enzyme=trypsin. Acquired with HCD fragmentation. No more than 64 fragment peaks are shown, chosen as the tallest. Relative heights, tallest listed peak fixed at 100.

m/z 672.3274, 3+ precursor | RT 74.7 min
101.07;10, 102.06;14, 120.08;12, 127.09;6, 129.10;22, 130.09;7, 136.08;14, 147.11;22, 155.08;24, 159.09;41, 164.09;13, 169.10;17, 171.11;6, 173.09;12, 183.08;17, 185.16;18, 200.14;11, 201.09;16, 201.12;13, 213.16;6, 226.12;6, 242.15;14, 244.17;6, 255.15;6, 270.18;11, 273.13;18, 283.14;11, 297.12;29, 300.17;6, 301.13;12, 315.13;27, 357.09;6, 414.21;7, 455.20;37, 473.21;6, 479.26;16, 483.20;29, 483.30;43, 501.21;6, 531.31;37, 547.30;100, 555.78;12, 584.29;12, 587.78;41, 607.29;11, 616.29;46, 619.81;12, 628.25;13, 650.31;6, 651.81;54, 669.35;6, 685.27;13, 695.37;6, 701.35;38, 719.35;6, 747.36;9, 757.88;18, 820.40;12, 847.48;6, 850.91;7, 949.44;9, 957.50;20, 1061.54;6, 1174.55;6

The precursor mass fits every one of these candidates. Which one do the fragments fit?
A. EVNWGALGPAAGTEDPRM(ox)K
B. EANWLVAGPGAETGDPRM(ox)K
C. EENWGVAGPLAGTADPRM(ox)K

Chosen: B (EANWLVAGPGAETGDPRM(ox)K). Matched b and y fragment ions: 3 for A, 15 for B and 2 for C.

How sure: 0.99
Labelled peaks: 102.06 is a1+, 127.09 is GP-CO internal, 129.10 is y1-H2O+, 130.09 is y1-NH3+, 147.11 is y1+, 155.08 is GP internal, 159.09 is Imm-W, 171.11 is VA internal, 173.09 is a2+, 183.08 is b2-H2O+, 185.16 is LV-CO internal, 201.09 is b2+, 213.16 is LV internal, 226.12 is AGP internal, 273.13 is NW-CO internal, 283.14 is AGPG internal, 297.12 is b3-H2O+, 300.17 is WL internal, 301.13 is NW internal, 315.13 is b3+, 414.21 is NWL internal, 473.21 is a4+, 483.20 is b4-H2O+, 483.30 is y4-CH4SO+, 501.21 is b4+, 547.30 is y4+, 555.78 is y11-CH4SO++, 584.29 is y12-CH4SO++, 587.78 is y11++, 607.29 is y12-H2O++, 616.29 is y12++, 619.81 is y13-CH4SO++, 651.81 is y13++, 669.35 is y14-CH4SO++, 701.35 is y14++, 719.35 is y6+, 757.88 is y15++, 820.40 is y7+, 850.91 is y16++, 949.44 is y8+, 1174.55 is y11+